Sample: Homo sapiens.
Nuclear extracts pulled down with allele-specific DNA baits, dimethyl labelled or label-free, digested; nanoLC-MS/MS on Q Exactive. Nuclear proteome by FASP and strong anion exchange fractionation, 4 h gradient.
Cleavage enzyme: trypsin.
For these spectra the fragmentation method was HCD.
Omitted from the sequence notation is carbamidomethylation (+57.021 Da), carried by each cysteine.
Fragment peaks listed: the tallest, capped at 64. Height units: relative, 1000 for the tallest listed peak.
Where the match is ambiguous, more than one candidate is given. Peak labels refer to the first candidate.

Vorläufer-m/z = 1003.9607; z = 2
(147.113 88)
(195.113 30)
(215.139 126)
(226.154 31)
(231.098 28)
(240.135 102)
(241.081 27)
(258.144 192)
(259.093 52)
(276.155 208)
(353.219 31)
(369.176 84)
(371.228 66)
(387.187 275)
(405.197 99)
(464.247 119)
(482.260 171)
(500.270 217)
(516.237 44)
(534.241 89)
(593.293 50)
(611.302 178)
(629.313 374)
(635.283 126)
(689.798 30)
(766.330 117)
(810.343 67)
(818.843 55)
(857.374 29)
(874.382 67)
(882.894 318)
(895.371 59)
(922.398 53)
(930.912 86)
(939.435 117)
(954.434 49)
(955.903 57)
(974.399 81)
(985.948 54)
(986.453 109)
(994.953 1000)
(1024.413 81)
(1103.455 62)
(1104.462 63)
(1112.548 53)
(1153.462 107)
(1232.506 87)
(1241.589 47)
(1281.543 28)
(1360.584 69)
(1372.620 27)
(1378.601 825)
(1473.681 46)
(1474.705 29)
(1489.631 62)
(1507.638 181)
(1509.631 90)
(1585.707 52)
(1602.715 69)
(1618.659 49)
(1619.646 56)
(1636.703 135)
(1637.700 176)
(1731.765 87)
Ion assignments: y1 (147.113), y2 (276.155), y3 (405.197), y4 (534.241), y5 (635.283), y6 (766.330), y7 (895.371), y8 (1024.413), y9 (1153.462), y10 (1281.543), y11 (1378.601), y11^2 (689.798), y12 (1507.638), y13 (1636.703), y13^2 (818.843), y14^2 (882.894), y15^2 (939.435), b3 (371.228), b4 (500.270), b5 (629.313), b9 (1112.548), b10 (1241.589), b11 (1372.620), b12 (1473.681), b13 (1602.715), b14 (1731.765), b15^2 (930.912), y2-H2O (258.144), y3-H2O (387.187), y4-H2O (516.237), y11-H2O (1360.584), y12-H2O (1489.631), y13-H2O (1618.659), y13-NH3 (1619.646), y13-NH3^2 (810.343), y14-NH3^2 (874.382), b3-H2O (353.219), b4-H2O (482.260), b5-H2O (611.302), b13-NH3 (1585.707), b14-H2O^2 (857.374), b15-NH3^2 (922.398), a2 (215.139), p-H2O^2 (994.953), PK internal (226.154), TE internal (231.098), EE-H2O internal (241.081), EE internal (259.093), y13 13C (1637.700)
Interpretation: EIKEEPKEEEMTEEEK
Assignment confidence: secure
PTMs: none | Precursor mass error: +1.5 ppm | Explained intensity: 86% | Order not fixed by the main ion series: none